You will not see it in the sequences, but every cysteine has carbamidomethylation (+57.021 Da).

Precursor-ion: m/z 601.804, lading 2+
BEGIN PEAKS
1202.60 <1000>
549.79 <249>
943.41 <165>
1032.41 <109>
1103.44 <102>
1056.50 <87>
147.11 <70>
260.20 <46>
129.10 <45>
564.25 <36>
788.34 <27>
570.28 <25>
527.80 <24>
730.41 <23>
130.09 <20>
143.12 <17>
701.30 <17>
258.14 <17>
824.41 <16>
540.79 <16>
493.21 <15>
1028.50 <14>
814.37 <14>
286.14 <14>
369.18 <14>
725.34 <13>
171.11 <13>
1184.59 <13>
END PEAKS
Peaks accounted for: 147.11 y1 +K, 260.20 y2 +L, 814.37 b7, 943.41 b8 +E, 1056.50 b9 +L, 129.10 y1-H2O, 130.09 y1-NH3, 1028.50 a9, 1202.60 prec
Proposed sequence: AAQEREEELK (prob. 0.90)
Modified residues: none
Chemical formula: C49H83N15O20
Monoisotopic mass: 1201.5939 Da
Explained intensity: 66%
Cleavages seen: 3 of 9
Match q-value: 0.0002
From protein: PALM2-AKAP2 fusion protein (PALM2AKAP2, Q9Y2D5)
Residues: 959-968
Precursor neutral mass: 1201.593 Da
Order not shown by the fragments: A1-E7

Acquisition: The specimen is from Homo sapiens. Sample conditions: strain: Jurkat T cells with Raji B cells; material: cell lysate; extract: Strep-Tactin affinity purification of PD-1 complexes. Digestion: trypsin. What were the spectra measured on? Orbitrap Fusion Lumos. Fragments with a clear isotope pattern were recalculated as singly charged ions.